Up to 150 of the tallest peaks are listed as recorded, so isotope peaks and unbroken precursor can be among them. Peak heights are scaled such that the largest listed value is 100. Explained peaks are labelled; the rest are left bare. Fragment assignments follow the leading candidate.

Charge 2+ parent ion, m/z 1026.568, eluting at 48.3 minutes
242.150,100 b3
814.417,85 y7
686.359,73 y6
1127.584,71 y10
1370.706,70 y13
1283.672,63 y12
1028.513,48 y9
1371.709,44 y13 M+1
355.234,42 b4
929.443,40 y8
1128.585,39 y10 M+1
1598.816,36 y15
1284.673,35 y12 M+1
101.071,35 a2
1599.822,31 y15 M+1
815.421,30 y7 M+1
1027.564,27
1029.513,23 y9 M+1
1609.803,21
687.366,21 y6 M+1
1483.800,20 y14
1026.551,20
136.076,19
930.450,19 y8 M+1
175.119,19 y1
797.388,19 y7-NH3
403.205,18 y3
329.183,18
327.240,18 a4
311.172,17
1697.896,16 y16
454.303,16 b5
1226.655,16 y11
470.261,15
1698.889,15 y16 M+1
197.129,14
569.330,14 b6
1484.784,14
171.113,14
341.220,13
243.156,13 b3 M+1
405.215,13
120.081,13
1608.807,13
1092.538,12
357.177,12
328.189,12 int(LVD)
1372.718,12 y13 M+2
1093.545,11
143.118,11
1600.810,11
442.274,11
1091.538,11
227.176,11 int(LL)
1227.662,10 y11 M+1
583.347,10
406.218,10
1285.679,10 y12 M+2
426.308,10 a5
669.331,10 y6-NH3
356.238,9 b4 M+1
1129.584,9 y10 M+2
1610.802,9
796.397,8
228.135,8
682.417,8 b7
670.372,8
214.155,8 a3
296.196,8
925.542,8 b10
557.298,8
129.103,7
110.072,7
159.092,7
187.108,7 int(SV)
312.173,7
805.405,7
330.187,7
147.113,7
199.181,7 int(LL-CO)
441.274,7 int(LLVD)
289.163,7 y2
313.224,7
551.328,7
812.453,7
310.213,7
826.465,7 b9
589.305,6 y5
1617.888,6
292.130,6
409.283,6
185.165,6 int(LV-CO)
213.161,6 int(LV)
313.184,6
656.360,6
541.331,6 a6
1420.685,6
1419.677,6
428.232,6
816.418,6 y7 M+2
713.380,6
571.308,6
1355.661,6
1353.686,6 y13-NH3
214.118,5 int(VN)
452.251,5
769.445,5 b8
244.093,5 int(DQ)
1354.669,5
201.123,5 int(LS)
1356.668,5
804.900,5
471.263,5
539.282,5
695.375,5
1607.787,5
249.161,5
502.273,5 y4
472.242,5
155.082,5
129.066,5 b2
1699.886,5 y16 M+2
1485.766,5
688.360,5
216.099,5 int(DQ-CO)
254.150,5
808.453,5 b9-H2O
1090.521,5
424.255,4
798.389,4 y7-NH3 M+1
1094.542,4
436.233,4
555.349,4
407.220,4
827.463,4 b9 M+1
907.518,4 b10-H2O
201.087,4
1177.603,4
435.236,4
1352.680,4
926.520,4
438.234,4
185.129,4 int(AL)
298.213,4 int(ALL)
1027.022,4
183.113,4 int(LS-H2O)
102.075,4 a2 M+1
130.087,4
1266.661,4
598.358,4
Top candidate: GALLVDLSGVVVDQPSVNNR
Estimated probability: 0.90
Formula: C88H150N26O30; Calculated mass: 2051.1011 Da; Share of listed intensity explained: 67%; Bonds covered: 18 of 19

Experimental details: Protease used: trypsin. The experiment used Q Exactive as its mass spectrometer.